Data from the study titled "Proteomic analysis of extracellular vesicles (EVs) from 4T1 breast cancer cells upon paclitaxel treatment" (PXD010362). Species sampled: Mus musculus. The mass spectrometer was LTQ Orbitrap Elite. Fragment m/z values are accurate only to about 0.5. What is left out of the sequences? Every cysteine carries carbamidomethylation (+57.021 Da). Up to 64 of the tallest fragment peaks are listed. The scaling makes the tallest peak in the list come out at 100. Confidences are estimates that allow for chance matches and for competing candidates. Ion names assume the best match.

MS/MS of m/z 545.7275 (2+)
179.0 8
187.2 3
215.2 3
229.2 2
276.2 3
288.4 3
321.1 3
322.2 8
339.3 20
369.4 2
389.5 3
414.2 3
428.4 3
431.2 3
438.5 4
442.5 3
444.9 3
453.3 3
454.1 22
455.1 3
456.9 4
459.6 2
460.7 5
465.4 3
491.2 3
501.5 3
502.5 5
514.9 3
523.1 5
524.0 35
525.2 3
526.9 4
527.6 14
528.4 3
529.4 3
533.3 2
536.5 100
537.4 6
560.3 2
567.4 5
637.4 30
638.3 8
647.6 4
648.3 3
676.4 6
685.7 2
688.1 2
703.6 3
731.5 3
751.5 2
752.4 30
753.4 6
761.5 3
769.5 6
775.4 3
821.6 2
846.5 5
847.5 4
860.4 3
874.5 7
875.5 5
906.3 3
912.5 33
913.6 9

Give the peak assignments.
- y1, 179.0
- y2-H2O, 321.1
- y2, 339.3
- b4, 453.3
- y3, 454.1
- y3 iso1, 455.1
- b5, 524.0
- b5 iso1, 525.2
- precursor-H2O++, 536.5
- b6, 637.4
- b7, 752.4
- b7 iso1, 753.4
- y7, 906.3
- b8, 912.5
- b8 iso1, 913.6

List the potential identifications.
AIHMALDCC - 99%